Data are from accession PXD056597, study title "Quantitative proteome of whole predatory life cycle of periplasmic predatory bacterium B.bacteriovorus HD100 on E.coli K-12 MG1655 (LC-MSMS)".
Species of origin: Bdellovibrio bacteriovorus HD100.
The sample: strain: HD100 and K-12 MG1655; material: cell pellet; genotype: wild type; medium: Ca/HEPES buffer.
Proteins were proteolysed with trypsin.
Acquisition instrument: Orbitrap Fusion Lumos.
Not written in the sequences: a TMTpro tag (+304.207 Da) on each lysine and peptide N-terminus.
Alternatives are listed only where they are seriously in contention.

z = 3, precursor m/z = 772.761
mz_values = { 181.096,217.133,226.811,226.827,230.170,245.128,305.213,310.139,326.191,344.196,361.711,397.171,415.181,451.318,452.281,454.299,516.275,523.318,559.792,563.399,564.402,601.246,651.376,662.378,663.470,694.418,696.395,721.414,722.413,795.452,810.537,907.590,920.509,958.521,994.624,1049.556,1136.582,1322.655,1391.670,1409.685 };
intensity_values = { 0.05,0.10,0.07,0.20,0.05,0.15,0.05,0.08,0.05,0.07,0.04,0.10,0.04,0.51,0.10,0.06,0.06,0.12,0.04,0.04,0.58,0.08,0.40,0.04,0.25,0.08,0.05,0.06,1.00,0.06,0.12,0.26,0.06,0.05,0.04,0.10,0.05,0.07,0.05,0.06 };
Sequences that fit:
1. FAQAPTESADSPFVLK (confident, 99%)
Elemental formula: C94[13C]14H168N20[15N]4O31
Explained intensity: 81%
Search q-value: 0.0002
Protein match: Spb1 gene forserine protease (AJ428902) related protein (Bd2275, Q6MKV2)
Residues: 41-56
Protein's organism: Bdellovibrio bacteriovorus
Fragment annotation:
217.133,internal PF-CO
245.128,internal PF
305.213,whole tag
344.196,internal PFV
415.181,internal PTES
451.318,y1
452.281,b1
454.299,y5^2
523.318,b2
564.402,y2
601.246,internal PTESAD
651.376,b3
663.470,y3
694.418,a4
722.413,b4
810.537,y4
907.590,y5
920.509,b6
994.624,y6
1049.556,b7
1136.582,b8
1322.655,b10
1391.670,b11-H2O
1409.685,b11